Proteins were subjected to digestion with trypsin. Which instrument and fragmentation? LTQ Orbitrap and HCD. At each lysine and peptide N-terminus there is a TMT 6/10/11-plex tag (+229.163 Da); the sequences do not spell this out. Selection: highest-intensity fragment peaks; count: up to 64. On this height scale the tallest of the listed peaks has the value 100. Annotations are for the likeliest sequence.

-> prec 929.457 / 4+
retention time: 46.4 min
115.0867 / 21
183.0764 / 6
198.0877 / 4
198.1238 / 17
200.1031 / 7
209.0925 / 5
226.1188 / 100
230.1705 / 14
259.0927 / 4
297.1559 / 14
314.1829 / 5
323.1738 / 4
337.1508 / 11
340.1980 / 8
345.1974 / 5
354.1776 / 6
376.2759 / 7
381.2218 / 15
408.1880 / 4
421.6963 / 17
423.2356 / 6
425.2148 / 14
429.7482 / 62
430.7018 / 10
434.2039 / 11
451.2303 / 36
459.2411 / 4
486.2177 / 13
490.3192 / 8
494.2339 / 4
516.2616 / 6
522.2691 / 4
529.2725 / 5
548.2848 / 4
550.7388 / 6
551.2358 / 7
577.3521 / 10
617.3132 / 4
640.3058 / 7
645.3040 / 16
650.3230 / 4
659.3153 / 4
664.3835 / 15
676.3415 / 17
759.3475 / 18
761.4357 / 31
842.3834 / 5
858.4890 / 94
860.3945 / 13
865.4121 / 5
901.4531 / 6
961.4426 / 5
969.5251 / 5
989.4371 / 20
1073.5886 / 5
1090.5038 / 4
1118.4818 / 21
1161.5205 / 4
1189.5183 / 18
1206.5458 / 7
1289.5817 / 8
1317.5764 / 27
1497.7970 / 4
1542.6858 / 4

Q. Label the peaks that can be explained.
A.
  376.2759 y1
  490.3192 y2
  577.3521 y3
  664.3835 y4
  761.4357 y5
  381.2218 y5²⁺
  858.4890 y6
  429.7482 y6²⁺
  1073.5886 y8
  1497.7970 y12
  345.1974 b1
  459.2411 b3
  516.2616 b4
  645.3040 b5
  759.3475 b6
  860.3945 b7
  989.4371 b8
  1118.4818 b9
  1189.5183 b10
  1317.5764 b11
  1542.6858 b13
  969.5251 y7-NH3
  842.3834 b7-H2O
  617.3132 a5
  961.4426 a8
  1161.5205 a10
  1289.5817 a11
  198.1238 internal-QP-CO
  200.1031 internal-AQ
  226.1188 internal-QP
  259.0927 internal-EE
  297.1559 internal-AQP
  323.1738 internal-PQP
  354.1776 internal-QPQ
  425.2148 internal-AQPQ
  451.2303 internal-QPQP
  522.2691 internal-PQPQA
  548.2848 internal-PQPQP
  640.3058 internal-PQAQSQ
  650.3230 internal-PQPQAQ
  676.3415 internal-PQPQPQ
  230.1705 cleaved tag

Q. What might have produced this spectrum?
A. DGGGENTEEAQPQPQPQPQPQAQSQPPSSNK 99%

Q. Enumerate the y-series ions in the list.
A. y1, y2, y3, y4, y5, y6, y8 and y12.

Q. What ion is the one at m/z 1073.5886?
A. Identity of m/z 1073.5886: y8 - the last 8 residues (SQPPSSNK), charge 1+.

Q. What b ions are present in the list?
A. b1, b3, b4, b5, b6, b7, b8, b9, b10, b11 and b13.